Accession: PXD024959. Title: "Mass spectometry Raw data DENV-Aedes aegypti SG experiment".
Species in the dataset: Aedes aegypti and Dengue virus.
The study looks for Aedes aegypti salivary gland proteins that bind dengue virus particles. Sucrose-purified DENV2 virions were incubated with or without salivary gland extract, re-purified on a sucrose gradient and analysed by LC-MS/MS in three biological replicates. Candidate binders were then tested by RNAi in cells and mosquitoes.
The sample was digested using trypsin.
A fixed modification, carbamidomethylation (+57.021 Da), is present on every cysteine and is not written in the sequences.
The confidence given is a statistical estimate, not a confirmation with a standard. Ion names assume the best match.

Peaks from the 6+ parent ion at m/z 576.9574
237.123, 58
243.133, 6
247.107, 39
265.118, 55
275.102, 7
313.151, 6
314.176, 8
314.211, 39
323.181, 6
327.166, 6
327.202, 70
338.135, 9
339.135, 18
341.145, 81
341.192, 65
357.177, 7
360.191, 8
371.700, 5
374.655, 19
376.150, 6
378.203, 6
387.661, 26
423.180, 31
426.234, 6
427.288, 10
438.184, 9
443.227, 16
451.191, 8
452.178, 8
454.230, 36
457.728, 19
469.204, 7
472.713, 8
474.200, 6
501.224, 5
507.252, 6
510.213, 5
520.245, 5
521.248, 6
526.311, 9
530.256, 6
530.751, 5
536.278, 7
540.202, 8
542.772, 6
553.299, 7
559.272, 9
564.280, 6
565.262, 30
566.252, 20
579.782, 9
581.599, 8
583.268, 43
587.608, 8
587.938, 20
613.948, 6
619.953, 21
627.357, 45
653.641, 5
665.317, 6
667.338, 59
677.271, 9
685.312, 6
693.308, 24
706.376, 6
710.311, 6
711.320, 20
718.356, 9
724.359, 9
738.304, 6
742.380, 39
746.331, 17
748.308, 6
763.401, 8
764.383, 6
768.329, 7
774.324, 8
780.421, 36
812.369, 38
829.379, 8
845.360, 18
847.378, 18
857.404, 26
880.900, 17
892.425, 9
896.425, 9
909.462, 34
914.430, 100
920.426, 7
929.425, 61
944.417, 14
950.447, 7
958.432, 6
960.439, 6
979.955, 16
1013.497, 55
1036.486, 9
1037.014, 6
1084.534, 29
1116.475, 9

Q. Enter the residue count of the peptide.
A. 32 residues long.

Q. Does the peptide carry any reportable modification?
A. Yes, the peptide has deamidation on N25.

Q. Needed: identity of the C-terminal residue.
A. K, that is, lysine.

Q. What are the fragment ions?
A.
341.192 y3+
526.311 y5+
627.357 y6+
314.176 y6++
742.380 y7+
371.700 y7++
857.404 y8+
914.430 y9+
457.728 y9++
1013.497 y10+
507.252 y10++
1084.534 y11+
542.772 y11++
812.369 y16++
880.900 y17++
587.608 y17+++
929.425 y18++
619.953 y18+++
979.955 y19++
653.641 y19+++
1036.486 y20++
724.359 y21+++
327.202 b3+
553.299 b5+
667.338 b6+
780.421 b7+
909.462 b8+
323.181 y3-H2O+
896.425 y9-H2O+
920.426 y18-H2O++
536.278 b5-NH3+
763.401 b7-NH3+
892.425 b8-NH3+
237.123 int(YT-CO)
243.133 int(LE)
247.107 int(YT-H2O)
265.118 int(YT)
341.145 int(PEN)
357.177 int(ENL)
360.191 int(YTI-H2O)
378.203 int(YTI)
427.288 int(TIVI)
454.230 int(VQPE)
469.204 int(QPEN)
583.268 int(PENLE)
746.331 int(PENLEY)

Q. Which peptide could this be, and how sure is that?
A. VVQPENLEYTIVITPHSGEEHAVGN(+0.98)DTGKHGK
Est. probability: 0.99
Next best: none